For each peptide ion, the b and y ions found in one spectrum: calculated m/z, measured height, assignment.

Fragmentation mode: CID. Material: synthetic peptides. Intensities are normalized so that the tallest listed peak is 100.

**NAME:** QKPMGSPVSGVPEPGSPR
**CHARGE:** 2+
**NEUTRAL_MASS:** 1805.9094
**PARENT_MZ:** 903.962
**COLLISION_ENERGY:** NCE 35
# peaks
272.172 | 1 <y2>
354.214 | 1 <b3>
359.204 | 1 <y3>
416.225 | 1 <y4>
448.235 | 1 <y9^2>
485.245 | 1 <b10^2>
485.254 | 1 <b4>
513.278 | 12 <y5>
542.276 | 1 <b5>
583.305 | 1 <b12^2>
629.308 | 1 <b6>
642.321 | 1 <y6>
647.827 | 1 <b13^2>
661.839 | 1 <y14^2>
696.353 | 1 <b14^2>
724.864 | 1 <b15^2>
726.360 | 1 <b7>
727.359 | 1 <y15^2>
739.373 | 17 <y7>
775.885 | 22 <y16^2>
825.429 | 1 <b8>
838.442 | 2 <y8>
839.933 | 3 <y17^2>
895.463 | 100 <y9>
969.482 | 1 <b10>
982.495 | 3 <y10>
1068.551 | 4 <b11>
1081.564 | 1 <y11>
1165.603 | 1 <b12>
1178.616 | 10 <y12>
1265.648 | 1 <y13>
1294.646 | 3 <b13>
1322.670 | 1 <y14>
1391.699 | 1 <b14>
1453.710 | 1 <y15>
1535.752 | 1 <b16>
1550.763 | 8 <y16>
1632.805 | 1 <b17>
1678.858 | 1 <y17>

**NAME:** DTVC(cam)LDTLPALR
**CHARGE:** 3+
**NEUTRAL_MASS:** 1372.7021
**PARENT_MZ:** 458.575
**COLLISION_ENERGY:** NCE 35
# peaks
175.119 | 23 <y1>
180.124 | 1 <y3^2>
217.082 | 90 <b2>
228.650 | 100 <y4^2>
285.192 | 2 <y5^2>
288.203 | 13 <y2>
316.150 | 19 <b3>
359.240 | 20 <y3>
393.229 | 4 <y7^2>
449.771 | 70 <y8^2>
456.293 | 63 <y4>
476.181 | 10 <b4>
529.787 | 10 <y9^2>
569.377 | 3 <y5>
579.321 | 23 <y10^2>
589.265 | 6 <b5>
670.425 | 1 <y6>
704.292 | 1 <b6>
785.452 | 1 <y7>
805.340 | 5 <b7>
898.536 | 1 <y8>
918.424 | 1 <b8>

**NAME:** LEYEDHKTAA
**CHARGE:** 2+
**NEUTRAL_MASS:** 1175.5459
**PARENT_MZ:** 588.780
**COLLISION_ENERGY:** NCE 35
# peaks
243.134 | 11 <b2>
262.140 | 2 <y3>
386.185 | 1 <y7^2>
390.235 | 6 <y4>
394.167 | 2 <b6^2>
406.197 | 9 <b3>
467.717 | 78 <y8^2>
508.738 | 36 <b8^2>
527.294 | 20 <y5>
535.240 | 47 <b4>
544.256 | 100 <b9^2>
642.321 | 6 <y6>
650.267 | 3 <b5>
771.363 | 6 <y7>
787.326 | 6 <b6>
915.421 | 10 <b7>
934.427 | 28 <y8>
1016.468 | 1 <b8>
1063.469 | 3 <y9>